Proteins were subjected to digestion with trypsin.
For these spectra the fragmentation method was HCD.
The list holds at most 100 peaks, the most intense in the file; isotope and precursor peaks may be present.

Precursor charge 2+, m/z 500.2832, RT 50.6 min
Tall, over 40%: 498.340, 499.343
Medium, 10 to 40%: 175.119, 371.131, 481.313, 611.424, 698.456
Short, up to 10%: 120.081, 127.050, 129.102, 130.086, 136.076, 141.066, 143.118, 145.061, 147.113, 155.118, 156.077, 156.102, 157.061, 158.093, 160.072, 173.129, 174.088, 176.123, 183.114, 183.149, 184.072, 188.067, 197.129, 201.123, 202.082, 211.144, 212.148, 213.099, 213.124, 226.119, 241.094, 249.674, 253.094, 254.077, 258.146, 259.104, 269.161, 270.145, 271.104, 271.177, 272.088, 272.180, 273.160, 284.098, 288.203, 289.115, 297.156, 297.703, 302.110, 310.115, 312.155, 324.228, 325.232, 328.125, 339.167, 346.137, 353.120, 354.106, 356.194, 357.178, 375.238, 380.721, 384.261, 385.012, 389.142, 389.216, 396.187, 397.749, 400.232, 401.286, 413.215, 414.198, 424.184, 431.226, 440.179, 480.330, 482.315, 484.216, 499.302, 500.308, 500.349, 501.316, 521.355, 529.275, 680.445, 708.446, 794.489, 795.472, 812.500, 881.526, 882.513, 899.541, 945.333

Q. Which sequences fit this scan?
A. [Carbamyl]-GSNSLPLLR
Assignment confidence: 0.99

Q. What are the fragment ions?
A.
- 158.09: y1-NH3
- 160.07: a2
- 173.13: int SL-CO
- 174.09: int SN-CO
- 175.12: y1
- 176.12: y1 isotope
- 183.11: int SL-H2O
- 183.15: int LP-CO
- 184.07: int SN-H2O
- 188.07: b2
- 201.12: int SL
- 202.08: int SN
- 211.14: int LP
- 212.15: int LP isotope
- 249.67: y4 2+
- 271.10: int SNS-H2O
- 271.18: y2-NH3
- 272.18: y2-NH3 isotope
- 284.10: b3-H2O
- 288.20: y2
- 289.12: int SNS
- 297.70: y5-NH3 2+
- 302.11: b3
- 324.23: int LPL
- 325.23: int LPL isotope
- 371.13: b4-H2O
- 384.26: y3-NH3
- 389.14: b4
- 397.75: y7-H2O 2+
- 401.29: y3
- 480.33: y4-H2O
- 481.31: y4-NH3
- 482.32: y4-NH3 isotope
- 484.22: b5-H2O
- 498.34: y4
- 499.34: y4 isotope
- 500.35: y4 2nd isotope
- 611.42: y5
- 680.45: y6-H2O
- 698.46: y6
- 794.49: y7-H2O
- 795.47: y7-NH3
- 812.50: y7
- 881.53: y8-H2O
- 882.51: y8-NH3

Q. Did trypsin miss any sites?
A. None were missed.

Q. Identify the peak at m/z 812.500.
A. The peak at m/z 812.500 comes from y7, that is, the last 7 residues (NSLPLLR), charge 1+.